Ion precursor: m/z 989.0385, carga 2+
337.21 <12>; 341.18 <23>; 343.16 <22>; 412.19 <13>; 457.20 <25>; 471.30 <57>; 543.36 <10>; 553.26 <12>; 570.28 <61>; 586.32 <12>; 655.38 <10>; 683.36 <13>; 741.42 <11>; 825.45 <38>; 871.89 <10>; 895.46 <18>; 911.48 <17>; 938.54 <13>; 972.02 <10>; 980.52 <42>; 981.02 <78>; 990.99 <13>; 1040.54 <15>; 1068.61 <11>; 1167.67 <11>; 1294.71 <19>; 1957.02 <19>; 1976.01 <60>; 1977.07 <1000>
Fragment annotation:
1977.07 parent
981.02 parent-NH3++ iso1
570.28 b5
471.30 y4
980.52 parent-NH3++
825.45 y8
457.20 b4
343.16 b3
1294.71 y12
911.48 b8
938.54 y9
683.36 b6
553.26 b5-NH3
586.32 y5
655.38 a6
Candidate: DNLNLIEVQIPAADPAKR - 99%
Explained intensity: 86% | Backbone bonds with an ion: 9 of 17 | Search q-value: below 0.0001 | From protein: Multifunctional fusion protein (secD, B2UL50) | Protein positions: 126-143 | Observed mass: 1976.062 Da | Stretches of unproven order: D1-L3, E7-V8, P11-A13, P15-R18

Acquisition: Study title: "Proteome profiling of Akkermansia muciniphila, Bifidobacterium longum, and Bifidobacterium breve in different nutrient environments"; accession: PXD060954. Source species: Akkermansia muciniphila ATCC BAA-835. Sample conditions: strain: ATCC BAA-835; treatment: monoculture; medium: BHI base medium; material: cell pellet; time: 24 h. Digestion of the proteins employed trypsin. MS used: timsTOF Pro.